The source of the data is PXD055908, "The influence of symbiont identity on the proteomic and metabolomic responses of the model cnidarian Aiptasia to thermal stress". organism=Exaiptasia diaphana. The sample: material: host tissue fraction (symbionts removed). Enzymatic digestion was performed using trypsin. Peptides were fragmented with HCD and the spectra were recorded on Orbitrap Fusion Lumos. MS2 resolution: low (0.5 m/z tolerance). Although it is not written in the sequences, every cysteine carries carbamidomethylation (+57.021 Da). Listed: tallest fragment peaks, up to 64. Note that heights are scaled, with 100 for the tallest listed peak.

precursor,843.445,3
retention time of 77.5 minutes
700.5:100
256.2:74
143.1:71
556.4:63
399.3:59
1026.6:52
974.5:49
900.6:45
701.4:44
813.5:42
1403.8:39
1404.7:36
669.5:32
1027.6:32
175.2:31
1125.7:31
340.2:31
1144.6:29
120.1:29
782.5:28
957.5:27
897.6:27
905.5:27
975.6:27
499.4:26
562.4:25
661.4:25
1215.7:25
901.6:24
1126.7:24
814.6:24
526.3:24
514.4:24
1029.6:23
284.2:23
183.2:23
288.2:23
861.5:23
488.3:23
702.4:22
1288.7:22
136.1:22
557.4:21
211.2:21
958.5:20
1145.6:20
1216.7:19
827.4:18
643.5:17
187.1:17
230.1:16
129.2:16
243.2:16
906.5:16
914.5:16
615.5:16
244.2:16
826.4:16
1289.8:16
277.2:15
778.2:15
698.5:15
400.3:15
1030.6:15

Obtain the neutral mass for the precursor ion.
The m/z less the proton mass (1.00728), all multiplied by 3, is 2527.313 Da.

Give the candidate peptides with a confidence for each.
- IYVNQENLPLEADESLGELLIR, 99%

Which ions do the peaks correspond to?
y6 700.5
b8 974.5
y8 900.6
y6+i 701.4
y7 813.5
y1 175.2
y10 1144.6
b8-17 957.5
b8+i 975.6
y11 1215.7
y8+i 901.6
y7+i 814.6
y4 514.4
y9 1029.6
y2 288.2
b7 861.5
imm. Y 136.1
b8-17+i 958.5
y10+i 1145.6
y11+i 1216.7
y5 643.5
b2 277.2
y14^2 778.2
y9+i 1030.6

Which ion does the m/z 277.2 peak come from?
m/z 277.2, ion b2, the first 2 residues (IY), charge 1+.

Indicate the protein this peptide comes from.
Uncharacterized protein (A0A913XCY9), residues 554 to 575.